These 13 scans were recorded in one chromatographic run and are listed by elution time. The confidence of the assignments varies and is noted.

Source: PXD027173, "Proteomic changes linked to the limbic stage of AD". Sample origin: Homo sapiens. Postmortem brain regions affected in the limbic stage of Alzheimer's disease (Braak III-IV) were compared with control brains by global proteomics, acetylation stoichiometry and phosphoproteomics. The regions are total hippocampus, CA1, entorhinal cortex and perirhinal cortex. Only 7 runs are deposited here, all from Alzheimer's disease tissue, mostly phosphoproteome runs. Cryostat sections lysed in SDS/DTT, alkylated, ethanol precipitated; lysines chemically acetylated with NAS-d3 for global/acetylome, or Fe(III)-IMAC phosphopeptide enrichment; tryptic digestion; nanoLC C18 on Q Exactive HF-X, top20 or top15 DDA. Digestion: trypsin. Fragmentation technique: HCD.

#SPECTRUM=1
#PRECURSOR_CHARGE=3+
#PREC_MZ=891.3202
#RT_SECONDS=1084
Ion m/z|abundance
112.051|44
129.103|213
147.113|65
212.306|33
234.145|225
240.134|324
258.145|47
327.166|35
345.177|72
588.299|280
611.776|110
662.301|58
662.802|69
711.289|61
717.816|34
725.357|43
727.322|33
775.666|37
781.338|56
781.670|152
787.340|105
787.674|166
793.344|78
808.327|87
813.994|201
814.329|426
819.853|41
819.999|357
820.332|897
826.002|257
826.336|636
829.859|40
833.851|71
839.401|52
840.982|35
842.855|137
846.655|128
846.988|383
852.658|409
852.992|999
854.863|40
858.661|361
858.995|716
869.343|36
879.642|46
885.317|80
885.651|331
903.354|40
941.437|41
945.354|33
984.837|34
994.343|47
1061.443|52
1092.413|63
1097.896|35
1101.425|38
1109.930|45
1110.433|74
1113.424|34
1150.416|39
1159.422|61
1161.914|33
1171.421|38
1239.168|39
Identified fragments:
y1 +K: 147.113
y2 +S: 234.145
y5 +PQE: 588.299
y6 +H: 725.357
y7 +N: 839.401
y12++: 711.289
b2 +EK: 258.145
b3 +S: 345.177
y1-H2O: 129.103
y11-H3PO4++: 611.776
y12-H3PO4++: 662.301
y15-H3PO4++: 819.853
y16-H3PO4++: 903.354
b2-H2O: 240.134
b3-H2O: 327.166
precursor-H3PO4+++: 858.661
precursor-H2O+++: 885.317
precursor-NH3+++: 885.651
y12-H3PO4++ isotope: 662.802
precursor-H3PO4+++ isotope: 858.995
Peptide call: EKSS(ph)QES(ph)GEETGS(ph)QENHPQESK
How sure: 50%
Not ruled out: EKS(ph)SQES(ph)GEETGS(ph)QENHPQESK [40%]
The site of the modification is ambiguous.
Source protein: Secretogranin-1 (CHGB, P05060)

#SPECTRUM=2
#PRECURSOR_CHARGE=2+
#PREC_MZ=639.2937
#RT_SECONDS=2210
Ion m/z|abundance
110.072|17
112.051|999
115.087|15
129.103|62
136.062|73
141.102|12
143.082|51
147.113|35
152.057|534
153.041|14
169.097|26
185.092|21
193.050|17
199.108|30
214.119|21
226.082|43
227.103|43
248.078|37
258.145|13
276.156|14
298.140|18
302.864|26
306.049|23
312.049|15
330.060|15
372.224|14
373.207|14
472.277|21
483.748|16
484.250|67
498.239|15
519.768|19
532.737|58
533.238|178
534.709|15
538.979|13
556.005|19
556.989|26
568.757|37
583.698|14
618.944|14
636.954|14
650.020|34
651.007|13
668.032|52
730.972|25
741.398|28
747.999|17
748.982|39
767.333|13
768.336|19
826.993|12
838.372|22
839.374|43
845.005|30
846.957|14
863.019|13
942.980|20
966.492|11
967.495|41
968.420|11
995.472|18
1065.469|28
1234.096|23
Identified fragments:
y1 +K: 147.113
y2 +E: 276.156
y4 +PV: 472.277
y7 +GAS(ph): 767.333
y8 +A: 838.372
y10++ +PE: 532.737
b2 +AA: 143.082
b3 +A: 214.119
y1-H2O: 129.103
y2-H2O: 258.145
y10-H3PO4: 966.492
y10-H3PO4++: 483.748
a2: 115.087
Peptide call: AAAPEAGAS(ph)PVEK
How sure: 90%
Elemental formula: C51H85N14O22P; Calculated mass: 1276.5700 Da; Matched intensity: 11%; Source protein: Myristoylated alanine-rich C-kinase substrate (MARCKS, P29966); Peptide ends: one end was not made by the enzyme

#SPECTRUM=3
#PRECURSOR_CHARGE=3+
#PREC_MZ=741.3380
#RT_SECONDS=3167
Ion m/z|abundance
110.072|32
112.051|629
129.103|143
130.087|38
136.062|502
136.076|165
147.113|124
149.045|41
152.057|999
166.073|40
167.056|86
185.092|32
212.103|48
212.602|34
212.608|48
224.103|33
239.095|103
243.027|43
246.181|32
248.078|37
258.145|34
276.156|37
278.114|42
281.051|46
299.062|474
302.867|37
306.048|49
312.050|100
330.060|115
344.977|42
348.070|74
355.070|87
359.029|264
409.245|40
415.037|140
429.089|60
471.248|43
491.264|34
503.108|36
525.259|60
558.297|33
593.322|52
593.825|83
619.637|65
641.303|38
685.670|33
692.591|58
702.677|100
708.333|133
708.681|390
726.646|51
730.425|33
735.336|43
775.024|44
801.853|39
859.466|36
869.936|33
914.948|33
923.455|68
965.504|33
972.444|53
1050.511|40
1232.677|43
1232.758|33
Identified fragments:
y1 +K: 147.113
y2 +V: 246.181
y3 +Y: 409.245
y6 +AHI: 730.425
y7 +E: 859.466
y10++ +GAQ: 558.297
b2 +SP: 185.092
b4++ +TH: 212.103
y1-H2O: 129.103
y1-NH3: 130.087
b15-H3PO4++: 801.853
a3: 258.145
precursor-H3PO4+++: 708.681
precursor-H2O+++: 735.336
imm. H: 110.072
imm. Y: 136.076
Peptide call: SPTHEKN(deam)T(ph)MGAQEAHIYVK
How sure: 80%

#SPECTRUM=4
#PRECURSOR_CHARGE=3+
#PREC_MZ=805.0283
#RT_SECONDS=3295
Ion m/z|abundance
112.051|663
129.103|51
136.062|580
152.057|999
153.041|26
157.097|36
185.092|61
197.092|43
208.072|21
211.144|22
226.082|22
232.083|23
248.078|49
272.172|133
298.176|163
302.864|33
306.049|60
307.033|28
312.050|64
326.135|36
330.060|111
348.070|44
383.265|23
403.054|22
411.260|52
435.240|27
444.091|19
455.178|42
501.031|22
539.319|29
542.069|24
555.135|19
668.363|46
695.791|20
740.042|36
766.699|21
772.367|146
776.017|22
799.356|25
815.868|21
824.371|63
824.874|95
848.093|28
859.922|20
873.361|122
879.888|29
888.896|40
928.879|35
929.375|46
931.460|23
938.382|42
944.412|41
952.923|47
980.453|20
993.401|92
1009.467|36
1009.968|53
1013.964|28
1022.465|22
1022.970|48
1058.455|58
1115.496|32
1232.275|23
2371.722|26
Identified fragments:
y2 +PR: 272.172
y11++: 695.791
y14++ +PEE: 873.361
y17++ +IQE: 1058.455
y19+++ +PI: 776.017
b2 +SP: 185.092
b3 +I: 298.176
b4 +I: 411.260
b5 +Q: 539.319
b6 +E: 668.363
y14-H3PO4++: 824.371
y15-H3PO4++: 888.896
y15-H2O++: 928.879
y15-NH3++: 929.375
y16-H3PO4++: 952.923
y16-NH3++: 993.401
y17-H3PO4++: 1009.467
b18-H3PO4++: 1022.465
a2: 157.097
a4: 383.265
precursor-H3PO4+++: 772.367
precursor-NH3+++: 799.356
y14-H3PO4++ isotope: 824.874
y17-H3PO4++ isotope: 1009.968
b18-H3PO4++ isotope: 1022.970
Peptide call: SPIIQEPEEPSEHREESS(ph)PR
How sure: 65%
Not ruled out: SPIIQEPEEPS(ph)EHREESSPR [20%]; SPIIQEPEEPSEHREES(ph)SPR [5%]
The site of the modification is ambiguous.
Source protein: Ankyrin-2 (ANK2, Q01484)

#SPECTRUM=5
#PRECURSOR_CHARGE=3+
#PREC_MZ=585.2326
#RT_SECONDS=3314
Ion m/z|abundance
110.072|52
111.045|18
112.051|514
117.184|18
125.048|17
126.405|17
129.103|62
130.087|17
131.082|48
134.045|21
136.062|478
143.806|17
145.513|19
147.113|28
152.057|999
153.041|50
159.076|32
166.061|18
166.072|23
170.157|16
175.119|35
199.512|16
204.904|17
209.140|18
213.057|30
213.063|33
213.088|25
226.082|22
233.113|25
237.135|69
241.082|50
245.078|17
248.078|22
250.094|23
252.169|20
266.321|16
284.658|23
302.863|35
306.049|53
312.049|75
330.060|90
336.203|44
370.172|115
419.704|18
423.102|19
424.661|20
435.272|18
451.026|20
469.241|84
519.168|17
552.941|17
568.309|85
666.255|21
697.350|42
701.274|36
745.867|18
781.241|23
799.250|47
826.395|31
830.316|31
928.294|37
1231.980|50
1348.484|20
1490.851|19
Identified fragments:
y1 +D: 134.045
y2 +V: 233.113
y3 +H: 370.172
y4 +V: 469.241
y5 +V: 568.309
y5++: 284.658
y6 +E: 697.350
y7 +E: 826.395
b2 +SA: 159.076
b7: 799.250
b8 +E: 928.294
b7-H3PO4: 701.274
b7-H2O: 781.241
b8-H3PO4: 830.316
a2: 131.082
imm. H: 110.072
Peptide call: SAKDS(ph)DDEEEVVHVD
How sure: 95%
Elemental formula: C67H105N18O35P; Calculated mass: 1752.6727 Da; Matched intensity: 18%; Source protein: Syntaxin-1B (STX1B, P61266); Peptide ends: one end was not made by the enzyme

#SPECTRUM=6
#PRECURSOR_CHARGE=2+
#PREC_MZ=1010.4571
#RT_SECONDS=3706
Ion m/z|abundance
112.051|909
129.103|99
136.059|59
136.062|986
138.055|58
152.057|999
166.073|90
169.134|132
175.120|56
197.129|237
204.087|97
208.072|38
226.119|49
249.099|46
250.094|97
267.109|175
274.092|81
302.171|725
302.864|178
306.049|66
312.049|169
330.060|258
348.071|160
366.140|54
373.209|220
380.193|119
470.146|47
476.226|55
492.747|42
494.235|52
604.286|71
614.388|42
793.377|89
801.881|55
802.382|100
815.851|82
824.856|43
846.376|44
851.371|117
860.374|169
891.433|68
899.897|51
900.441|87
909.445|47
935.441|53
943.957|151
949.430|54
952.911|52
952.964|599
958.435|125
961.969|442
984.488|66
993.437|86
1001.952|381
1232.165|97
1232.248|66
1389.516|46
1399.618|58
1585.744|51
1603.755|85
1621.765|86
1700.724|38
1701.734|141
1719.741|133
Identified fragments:
y3 +PVS: 302.171
y4 +A: 373.209
y6 +KL: 614.388
b2 +EH: 267.109
b3 +L: 380.193
b4 +N: 494.235
b2-H2O: 249.099
b4-H2O: 476.226
b5-H2O: 604.286
b15-H2O: 1700.724
b17-NH3++: 949.430
precursor-NH3++: 1001.952
Peptide call: EHLNQGSSQET(ph)DKLAPVS
How sure: 35%
Not ruled out: EHLNQGSS(ph)QETDKLAPVS [25%]; EHLNQGS(ph)SQETDKLAPVS [25%]
The site of the modification is ambiguous.
Source protein: Secretogranin-2 (SCG2, P13521)

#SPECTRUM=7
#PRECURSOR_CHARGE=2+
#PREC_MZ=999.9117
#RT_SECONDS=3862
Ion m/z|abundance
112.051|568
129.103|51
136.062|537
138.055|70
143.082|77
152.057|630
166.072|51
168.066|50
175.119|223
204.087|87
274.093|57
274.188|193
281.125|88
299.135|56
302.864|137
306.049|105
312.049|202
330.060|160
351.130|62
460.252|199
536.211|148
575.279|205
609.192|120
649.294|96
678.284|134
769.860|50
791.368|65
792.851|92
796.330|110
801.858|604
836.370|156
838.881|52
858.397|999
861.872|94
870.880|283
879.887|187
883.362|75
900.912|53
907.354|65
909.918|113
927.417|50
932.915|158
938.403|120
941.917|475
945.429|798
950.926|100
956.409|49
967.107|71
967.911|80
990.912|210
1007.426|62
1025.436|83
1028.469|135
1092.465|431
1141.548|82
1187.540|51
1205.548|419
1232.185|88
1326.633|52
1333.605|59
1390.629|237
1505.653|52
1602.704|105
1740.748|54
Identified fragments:
y1 +R: 175.119
y2 +V: 274.188
y4 +GE: 460.252
y5 +N(deam): 575.279
y8 +PGE: 858.397
y9 +S: 945.429
y10 +M(ox): 1092.465
y11 +L: 1205.548
y12 +Q: 1333.605
y13 +G: 1390.629
y14 +D: 1505.653
y15 +P: 1602.704
y15++: 801.858
b2 +AA: 143.082
b6: 609.192
b9 +GQL: 907.354
y9-H2O: 927.417
y10-CH4SO: 1028.469
y11-CH4SO: 1141.548
y11-H2O: 1187.540
y13-CH4SO: 1326.633
y15-CH4SO++: 769.860
y15-H2O++: 792.851
y16-H2O++: 836.370
y17-H3PO4++: 879.887
b4-H3PO4: 299.135
b10-H3PO4: 956.409
precursor-H3PO4++: 950.926
precursor-CH4SO++: 967.911
precursor-H2O++: 990.912
Peptide call: AAS(ph)SPDGQLM(ox)SPGEN(deam)GEVR
How sure: 75%

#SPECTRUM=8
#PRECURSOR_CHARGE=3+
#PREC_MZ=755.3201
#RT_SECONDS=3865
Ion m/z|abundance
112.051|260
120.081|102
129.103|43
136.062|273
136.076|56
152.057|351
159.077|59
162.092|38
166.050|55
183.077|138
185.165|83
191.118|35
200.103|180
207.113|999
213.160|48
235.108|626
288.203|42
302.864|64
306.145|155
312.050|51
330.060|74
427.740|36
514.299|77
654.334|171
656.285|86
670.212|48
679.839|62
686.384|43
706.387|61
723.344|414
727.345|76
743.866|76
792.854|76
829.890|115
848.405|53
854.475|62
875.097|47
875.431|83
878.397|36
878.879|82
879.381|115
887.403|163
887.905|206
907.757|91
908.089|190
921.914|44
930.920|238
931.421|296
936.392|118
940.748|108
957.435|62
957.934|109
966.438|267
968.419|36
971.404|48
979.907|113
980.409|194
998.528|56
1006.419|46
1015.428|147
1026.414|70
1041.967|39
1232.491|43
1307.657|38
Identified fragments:
y13++: 792.854
y15++ +GD: 878.879
y16++ +D: 936.392
y17++ +S: 979.907
y18++ +A: 1015.428
b2 +SF: 235.108
b3 +A: 306.145
y1-H2O: 129.103
y13-H3PO4++: 743.866
y15-H3PO4++: 829.890
y16-H3PO4++: 887.403
y17-H3PO4++: 930.920
y18-H3PO4++: 966.438
y18-H2O++: 1006.419
a2: 207.113
internal AS: 159.077
imm. F: 120.081
y15++ isotope: 879.381
y16-H3PO4++ isotope: 887.905
y17-H3PO4++ isotope: 931.421
y17++ isotope: 980.409
Peptide call: SFASDGDSGTC(cam)SPLRHS(ph)FQK
How sure: 50%
Not ruled out: SFASDGDSGTC(cam)S(ph)PLRHSFQK [30%]; SFASDGDS(ph)GTC(cam)SPLRHSFQK [5%]
The site of the modification is ambiguous.
Source protein: Alpha-adducin (ADD1, P35611)

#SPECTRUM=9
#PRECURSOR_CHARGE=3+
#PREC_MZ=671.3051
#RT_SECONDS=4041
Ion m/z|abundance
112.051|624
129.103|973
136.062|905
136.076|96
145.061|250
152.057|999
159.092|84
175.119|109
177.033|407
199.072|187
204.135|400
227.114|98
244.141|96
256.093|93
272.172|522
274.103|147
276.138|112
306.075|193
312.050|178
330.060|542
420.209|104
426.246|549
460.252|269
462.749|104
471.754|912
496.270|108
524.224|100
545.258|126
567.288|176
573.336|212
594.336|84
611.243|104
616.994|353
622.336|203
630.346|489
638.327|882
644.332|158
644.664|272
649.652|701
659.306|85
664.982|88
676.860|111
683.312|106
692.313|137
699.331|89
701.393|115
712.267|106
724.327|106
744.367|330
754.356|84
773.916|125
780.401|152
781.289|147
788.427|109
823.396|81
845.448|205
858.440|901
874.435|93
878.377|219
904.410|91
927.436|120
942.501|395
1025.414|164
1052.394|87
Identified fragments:
y1 +R: 175.119
y2 +P: 272.172
y4 +ST: 460.252
y5 +L: 573.336
y6 +Q: 701.393
y7 +S: 788.427
y8 +G: 845.448
y9 +P: 942.501
y9++: 471.754
y9-H2O++: 462.749
b8-H3PO4: 699.331
b11-H2O: 1052.394
Peptide call: SPAS(ph)TSSVN(deam)GTPGSQLSTPR
How sure: 80%
Not ruled out: S(ph)PASTSSVNGTPGSQLSTPR selected as M+1 [5%]
Source protein: Serine/threonine-protein kinase DCLK1 (DCLK1, O15075)

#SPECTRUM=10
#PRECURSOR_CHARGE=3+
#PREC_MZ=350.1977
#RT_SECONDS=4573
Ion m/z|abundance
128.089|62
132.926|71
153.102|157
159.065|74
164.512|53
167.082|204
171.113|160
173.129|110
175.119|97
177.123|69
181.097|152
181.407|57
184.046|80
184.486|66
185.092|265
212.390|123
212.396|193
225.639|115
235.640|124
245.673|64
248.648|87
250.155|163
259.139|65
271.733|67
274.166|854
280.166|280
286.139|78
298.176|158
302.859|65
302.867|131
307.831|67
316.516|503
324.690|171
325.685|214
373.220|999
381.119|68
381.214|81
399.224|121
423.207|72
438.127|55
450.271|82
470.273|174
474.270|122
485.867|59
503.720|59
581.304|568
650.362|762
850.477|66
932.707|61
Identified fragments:
y1 +R: 175.119
y3 +PT: 373.220
y4 +P: 470.273
y4++: 235.640
y6 +PT(-h2o): 650.362
y6++: 325.685
y8 +SL: 850.477
y9++ +P: 474.270
y9+++: 316.516
b3 +TPS: 286.139
b4 +L: 399.224
y2-NH3: 259.139
b2-H2O: 181.097
b4-H2O: 381.214
a2: 171.113
internal PSL-H2O: 280.166
internal PSL: 298.176
Peptide call: TPSLPT(-h2o)PPTR
How sure: 90%
Elemental formula: C47H77N13O14; Calculated mass: 1047.5713 Da; Matched intensity: 49%; Source protein: Microtubule-associated protein tau (MAPT, P10636)

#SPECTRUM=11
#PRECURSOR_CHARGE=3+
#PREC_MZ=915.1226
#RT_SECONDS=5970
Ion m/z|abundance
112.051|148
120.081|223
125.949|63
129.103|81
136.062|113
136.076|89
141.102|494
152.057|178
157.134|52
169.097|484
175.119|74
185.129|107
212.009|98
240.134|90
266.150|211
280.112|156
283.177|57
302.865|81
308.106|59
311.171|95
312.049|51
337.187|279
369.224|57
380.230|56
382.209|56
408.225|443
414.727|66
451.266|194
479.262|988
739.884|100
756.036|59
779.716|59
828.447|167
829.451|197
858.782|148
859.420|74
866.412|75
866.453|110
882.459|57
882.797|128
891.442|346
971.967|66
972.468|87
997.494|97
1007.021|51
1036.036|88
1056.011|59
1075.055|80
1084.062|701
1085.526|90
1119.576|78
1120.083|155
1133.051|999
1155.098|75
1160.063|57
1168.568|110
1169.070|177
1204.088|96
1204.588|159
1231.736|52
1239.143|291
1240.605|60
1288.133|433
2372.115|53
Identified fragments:
y1 +R: 175.119
y8: 997.494
y12++: 739.884
y16++: 971.967
y18++ +PA: 1056.011
y20++ +PG: 1133.051
y21++ +A: 1168.568
y22++ +A: 1204.088
y24++ +PA: 1288.133
y25+++ +P: 891.442
b2 +AP: 169.097
b3 +P: 266.150
b4 +A: 337.187
b5 +A: 408.225
b6 +A: 479.262
y18-H3PO4++: 1007.021
y20-H3PO4++: 1084.062
y21-H3PO4++: 1119.576
y21-NH3++: 1160.063
y22-H3PO4++: 1155.098
y24-H3PO4++: 1239.143
a2: 141.102
a5: 380.230
a6: 451.266
precursor-H3PO4+++: 882.459
internal PAA: 240.134
internal PAAA: 311.171
precursor-H3PO4+++ isotope: 882.797
y16++ isotope: 972.468
y21-H3PO4++ isotope: 1120.083
y21++ isotope: 1169.070
y22++ isotope: 1204.588
Peptide call: APPAAAPGPAPLSS(ph)PVREPPQLEEER
How sure: 70%
Not ruled out: APPAAAPGPAPLS(ph)SPVREPPQLEEER [15%]
The site of the modification is ambiguous.
Source protein: Transmembrane protein 163 (TMEM163, Q8TC26)

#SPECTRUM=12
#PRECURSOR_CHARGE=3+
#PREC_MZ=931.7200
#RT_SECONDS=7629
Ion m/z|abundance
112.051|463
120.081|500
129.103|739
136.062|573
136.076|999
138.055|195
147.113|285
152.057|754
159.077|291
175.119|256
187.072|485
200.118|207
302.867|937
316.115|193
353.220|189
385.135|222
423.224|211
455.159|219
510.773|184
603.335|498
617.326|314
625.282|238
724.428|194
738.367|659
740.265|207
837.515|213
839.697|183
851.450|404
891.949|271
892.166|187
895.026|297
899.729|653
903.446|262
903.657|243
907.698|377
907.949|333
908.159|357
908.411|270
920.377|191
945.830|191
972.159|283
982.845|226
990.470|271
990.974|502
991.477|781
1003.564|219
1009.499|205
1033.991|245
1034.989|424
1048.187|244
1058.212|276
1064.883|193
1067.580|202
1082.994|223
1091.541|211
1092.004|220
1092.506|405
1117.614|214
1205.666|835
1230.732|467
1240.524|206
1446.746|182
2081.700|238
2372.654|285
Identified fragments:
y1 +K: 147.113
y3 +FE: 423.224
y5 +SD: 625.282
y6 +L: 738.367
y7 +I: 851.450
y17++: 990.470
y18++ +S: 1033.991
b2 +AD: 187.072
b3 +E: 316.115
y1-H2O: 129.103
y19-NH3++: 1082.994
b4-H3PO4: 385.135
a2: 159.077
imm. F: 120.081
y17++ isotope: 990.974
y17++ 2nd isotope: 991.477
Peptide call: ADES(ph)EDSPDSC(cam)KN(deam)GQLQILSDFEK
How sure: 75%
Not ruled out: ADES(ph)EDSPDSC(cam)KNGQ(deam)LQILSDFEK [5%]; ADES(ph)EDSPDSC(cam)KNGQLQ(deam)ILSDFEK [5%]
Source protein: Adhesion G protein-coupled receptor B2 (ADGRB2, O60241)

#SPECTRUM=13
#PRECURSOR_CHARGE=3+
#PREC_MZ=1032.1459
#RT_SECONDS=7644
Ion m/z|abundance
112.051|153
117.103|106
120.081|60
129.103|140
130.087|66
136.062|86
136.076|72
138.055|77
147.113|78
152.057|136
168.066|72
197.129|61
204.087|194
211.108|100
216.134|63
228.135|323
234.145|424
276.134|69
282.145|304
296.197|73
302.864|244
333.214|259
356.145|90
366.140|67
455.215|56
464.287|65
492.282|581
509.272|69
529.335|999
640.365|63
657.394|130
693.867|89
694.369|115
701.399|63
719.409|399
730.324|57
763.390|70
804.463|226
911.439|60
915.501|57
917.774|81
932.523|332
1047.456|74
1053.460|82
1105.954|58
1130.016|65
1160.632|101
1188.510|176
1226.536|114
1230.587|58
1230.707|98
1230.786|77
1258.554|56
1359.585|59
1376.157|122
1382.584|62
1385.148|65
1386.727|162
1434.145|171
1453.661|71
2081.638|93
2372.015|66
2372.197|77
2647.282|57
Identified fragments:
y1 +K: 147.113
y2 +S: 234.145
y3 +V: 333.214
y5 +PV: 529.335
y6 +Q: 657.394
y7 +F: 804.463
y8 +Q: 932.523
y10 +EV: 1160.632
y12 +PE: 1386.727
y12++: 693.867
b2 +VQ: 228.135
b5 +PPS: 509.272
b7 +PL: 719.409
b14: 1453.661
y1-H2O: 129.103
y1-NH3: 130.087
y2-H2O: 216.134
y6-NH3: 640.365
y8-NH3: 915.501
b2-NH3: 211.108
b7-H2O: 701.399
internal PV: 197.129
internal QF: 276.134
internal PPS: 282.145
internal PVV: 296.197
internal PEE: 356.145
internal PEEV: 455.215
internal PPSPL: 492.282
imm. F: 120.081
y12++ isotope: 694.369
Peptide call: VQPPSPLPSSM(ox)DSNSS(ph)PEEVQFQPVVSK selected as M+1
How sure: 60%
Not ruled out: VQPPSPLPSSM(ox)DSNS(ph)SPEEVQFQPVVSK selected as M+1 [10%]
The site of the modification is ambiguous.